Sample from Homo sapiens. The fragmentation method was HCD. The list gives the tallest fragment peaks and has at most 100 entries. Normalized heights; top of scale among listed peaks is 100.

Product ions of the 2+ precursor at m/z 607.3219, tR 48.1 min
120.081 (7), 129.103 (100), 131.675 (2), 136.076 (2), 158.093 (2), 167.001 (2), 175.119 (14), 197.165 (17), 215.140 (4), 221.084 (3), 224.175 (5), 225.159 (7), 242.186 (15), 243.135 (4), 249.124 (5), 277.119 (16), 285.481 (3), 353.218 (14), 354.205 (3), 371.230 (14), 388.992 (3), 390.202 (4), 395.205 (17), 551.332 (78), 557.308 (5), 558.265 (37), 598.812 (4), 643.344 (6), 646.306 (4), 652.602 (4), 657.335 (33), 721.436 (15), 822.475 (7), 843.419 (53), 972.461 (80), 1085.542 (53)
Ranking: {"KLEWVYGYR": "99%"}
Chemical formula: C59H84N14O14
Calculated monoisotopic mass: 1212.6291 Da
Error: +0.1 ppm
Observed mass: 1212.629 Da
Order not fixed by the main ion series: G7-Y8
Interpreted peaks:
* 972.461 = y7
* 1085.542 = y8
* 843.419 = y6
* 558.265 = y4
* 657.335 = y5
* 395.205 = y3
* 242.186 = b2
* 371.230 = b3
* 353.218 = b3-H2O
* 175.119 = y1
* 225.159 = b2-NH3
* 224.175 = b2-H2O
* 557.308 = b4
* 598.812 = prec-NH3(2+)
* 243.135 = LE internal
* 215.140 = LE-CO internal
* 354.205 = b3-NH3
* 136.076 = immonium Y
* 158.093 = y1-NH3